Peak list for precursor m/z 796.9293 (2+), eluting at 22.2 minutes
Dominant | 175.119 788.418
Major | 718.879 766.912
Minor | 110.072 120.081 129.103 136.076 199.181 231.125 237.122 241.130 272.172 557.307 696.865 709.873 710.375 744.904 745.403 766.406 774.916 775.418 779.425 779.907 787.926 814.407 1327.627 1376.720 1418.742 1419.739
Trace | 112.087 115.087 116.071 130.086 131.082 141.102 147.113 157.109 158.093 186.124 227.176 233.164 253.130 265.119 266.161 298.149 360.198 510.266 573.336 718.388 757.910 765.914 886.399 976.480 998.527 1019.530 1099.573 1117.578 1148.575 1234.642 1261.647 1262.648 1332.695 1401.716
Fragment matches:
mz,ion
175.119,y1 +R
557.307,b4
814.407,b6 +QE
998.527,b8 +IA
1099.573,b9 +T
1262.648,b10 +Y
1418.742,b11 +R
709.873,b11(2+)
157.109,y1-H2O
158.093,y1-NH3
1019.530,y8-NH3
510.266,y8-NH3(2+)
1148.575,y9-NH3
1261.647,y10-NH3
298.149,b2-NH3
1401.716,b11-NH3
131.082,a1
1234.642,a10
787.926,prec-H2O(2+)
788.418,prec-NH3(2+)
237.122,int TY-CO
265.119,int TY
112.087,immonium R-NH3
136.076,immonium Y
710.375,b11(2+) 13C
1419.739,b11 13C
Likeliest peptide: (+57.02)-TRLEQEIATYRR
Assignment confidence: about even

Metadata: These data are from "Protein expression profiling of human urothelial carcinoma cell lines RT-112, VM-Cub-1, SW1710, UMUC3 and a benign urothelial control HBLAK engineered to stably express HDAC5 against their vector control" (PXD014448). Source organism: Homo sapiens. Conditions of this sample: strain: HBLAK; material: cultured cells; genotype: empty vector control; health: benign urothelial; medium: CnT-Prime epithelial culture medium. Digested with trypsin. Instrument: Q Exactive; fragmentation: HCD.